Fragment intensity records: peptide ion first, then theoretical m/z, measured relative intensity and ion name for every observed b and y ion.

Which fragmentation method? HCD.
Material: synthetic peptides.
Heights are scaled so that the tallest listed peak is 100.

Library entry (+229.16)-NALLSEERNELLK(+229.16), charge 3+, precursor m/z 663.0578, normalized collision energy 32
• 344.213:30 "b1"
• 376.276:19 "y1"
• 415.250:36 "b2"
• 489.360:4 "y2"
• 501.319:100 "y6(2+)"
• 528.334:51 "b3"
• 565.840:88 "y7(2+)"
• 630.361:13 "y8(2+)"
• 641.418:64 "b4"
• 673.878:42 "y9(2+)"
• 728.450:27 "b5"
• 730.420:53 "y10(2+)"
• 786.962:53 "y11(2+)"
• 822.480:59 "y12(2+)"
• 857.493:42 "b6"
• 986.536:43 "b7"
• 1001.630:6 "y6"
• 1130.673:6 "y7"
• 1346.748:10 "y9"
• 1459.832:6 "y10"

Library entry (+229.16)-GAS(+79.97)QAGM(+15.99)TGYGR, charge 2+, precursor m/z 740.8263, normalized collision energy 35
• 175.119:68 "y1"
• 232.140:33 "y2"
• 287.192:68 "b1"
• 358.229:81 "b2"
• 395.204:14 "y3"
• 452.225:100 "y4"
• 525.227:10 "b3"
• 553.273:44 "y5"
• 724.323:24 "b5"
• 757.330:9 "y7"
• 781.344:16 "b6"
• 828.367:12 "y8"
• 956.425:23 "y9"

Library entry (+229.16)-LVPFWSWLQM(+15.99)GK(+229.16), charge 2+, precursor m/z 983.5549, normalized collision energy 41
• 343.254:100 "b1"
• 376.276:8 "y1"
• 433.297:17 "y2"
• 442.323:52 "b2"
• 539.375:2 "b3"
• 580.333:2 "y3"
• 686.444:7 "b4"
• 708.391:2 "y4"
• 821.475:1 "y5"
• 872.523:3 "b5"
• 959.555:5 "b6"
• 1145.635:2 "b7"
• 1258.719:1 "b8"

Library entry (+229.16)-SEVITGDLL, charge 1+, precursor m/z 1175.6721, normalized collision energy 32
• 245.186:1 "y2"
• 317.202:10 "b1"
• 446.245:62 "b2"
• 518.282:2 "y5"
• 545.313:91 "b3"
• 658.397:74 "b4"
• 759.445:35 "b5"
• 816.466:12 "b6"
• 931.493:100 "b7"
• 1044.578:24 "b8"

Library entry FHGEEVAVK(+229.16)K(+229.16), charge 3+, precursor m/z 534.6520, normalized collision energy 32
• 285.135:34 "b2"
• 342.156:3 "b3"
• 367.270:1 "y2(2+)"
• 376.276:2 "y1"
• 416.805:3 "y3(2+)"
• 452.323:9 "y4(2+)"
• 471.199:2 "b4"
• 501.857:8 "y5(2+)"
• 566.379:11 "y6(2+)"
• 600.241:1 "b5"
• 630.900:9 "y7(2+)"
• 659.411:100 "y8(2+)"
• 699.310:1 "b6"
• 727.940:1 "y9(2+)"

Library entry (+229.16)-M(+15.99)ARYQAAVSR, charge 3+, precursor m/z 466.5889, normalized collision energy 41
• 175.119:97 "y1"
• 262.151:29 "y2"
• 361.219:33 "y3"
• 377.206:9 "b1"
• 432.257:62 "y4"
• 448.243:9 "b2"
• 475.762:9 "y8(2+)"
• 483.755:8 "b6(2+)"
• 503.294:69 "y5"
• 511.281:100 "y9(2+)"
• 519.274:8 "b7(2+)"
• 631.352:35 "y6"
• 794.416:50 "y7"

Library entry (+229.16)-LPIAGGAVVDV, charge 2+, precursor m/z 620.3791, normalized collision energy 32
• 118.086:3 "y1"
• 233.113:19 "y2"
• 332.182:5 "y3"
• 343.254:8 "b1"
• 553.391:9 "b3"
• 624.428:9 "b4"
• 681.450:3 "b5"
• 738.471:30 "b6"
• 809.508:100 "b7"
• 908.577:46 "b8"
• 1007.645:8 "b9"
• 1122.672:3 "b10"

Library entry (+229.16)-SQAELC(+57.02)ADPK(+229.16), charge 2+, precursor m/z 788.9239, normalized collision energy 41
• 317.202:16 "b1"
• 376.276:15 "y1"
• 445.261:18 "b2"
• 473.328:100 "y2"
• 516.298:14 "b3"
• 588.355:2 "y3"
• 645.341:32 "b4"
• 659.393:1 "y4"
• 758.425:10 "b5"
• 819.423:2 "y5"
• 918.455:7 "b6"
• 932.507:1 "y6"
• 989.492:3 "b7"
• 1104.519:17 "b8"

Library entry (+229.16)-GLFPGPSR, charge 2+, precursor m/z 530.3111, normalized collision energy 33
• 175.119:40 "y1"
• 262.151:1 "y2"
• 287.192:13 "b1"
• 359.204:3 "y3"
• 400.276:33 "b2"
• 416.225:4 "y4"
• 513.278:39 "y5"
• 547.344:100 "b3"
• 644.397:2 "b4"
• 660.346:14 "y6"
• 701.418:45 "b5"
• 773.430:5 "y7"
• 885.503:12 "b7"

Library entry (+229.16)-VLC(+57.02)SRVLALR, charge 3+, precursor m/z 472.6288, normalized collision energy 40
• 175.119:100 "y1"
• 288.203:10 "y2"
• 329.239:32 "b1"
• 359.240:13 "y3"
• 407.767:2 "y7(2+)"
• 423.247:24 "b5(2+)"
• 442.323:27 "b2"
• 472.324:42 "y4"
• 487.782:4 "y8(2+)"
• 529.323:24 "b7(2+)"
• 544.324:8 "y9(2+)"
• 564.842:26 "b8(2+)"
• 571.393:25 "y5"
• 602.353:16 "b3"
• 621.384:9 "b9(2+)"
• 689.385:6 "b4"
• 944.555:3 "b6"
• 1057.639:5 "b7"
• 1087.641:3 "y9"

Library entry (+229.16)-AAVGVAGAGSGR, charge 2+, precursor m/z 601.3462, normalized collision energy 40
• 175.119:39 "y1"
• 232.140:10 "y2"
• 301.207:85 "b1"
• 319.172:5 "y3"
• 372.244:100 "b2"
• 376.194:12 "y4"
• 447.231:8 "y5"
• 471.313:43 "b3"
• 504.252:17 "y6"
• 528.334:70 "b4"
• 575.290:24 "y7"
• 627.403:53 "b5"
• 674.358:8 "y8"
• 698.440:24 "b6"
• 731.379:47 "y9"
• 755.461:27 "b7"
• 826.498:11 "b8"
• 830.448:25 "y10"
• 883.520:8 "b9"
• 901.485:33 "y11"
• 970.552:3 "b10"

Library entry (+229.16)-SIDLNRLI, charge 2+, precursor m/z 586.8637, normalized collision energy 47
• 132.102:5 "y1"
• 245.186:4 "y2"
• 317.202:30 "b1"
• 401.287:4 "y3"
• 430.286:13 "b2"
• 464.774:7 "b6(2+)"
• 515.330:20 "y4"
• 545.313:100 "b3"
• 628.414:33 "y5"
• 658.397:19 "b4"
• 743.441:6 "y6"
• 772.440:14 "b5"
• 856.525:3 "y7"

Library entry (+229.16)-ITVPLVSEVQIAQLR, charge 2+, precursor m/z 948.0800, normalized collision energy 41
• 175.119:24 "y1"
• 288.203:4 "y2"
• 343.254:60 "b1"
• 444.302:100 "b2"
• 487.299:7 "y4"
• 543.370:39 "b3"
• 600.383:5 "y5"
• 640.423:2 "b4"
• 728.441:6 "y6"
• 753.507:14 "b5"
• 827.510:16 "y7"
• 852.576:7 "b6"
• 939.608:3 "b7"
• 956.552:4 "y8"
• 1043.584:12 "y9"
• 1068.650:6 "b8"
• 1142.653:8 "y10"
• 1167.719:3 "b9"
• 1255.737:5 "y11"
• 1295.777:2 "b10"
• 1352.790:58 "y12"
• 1451.858:7 "y13"
• 1552.906:14 "y14"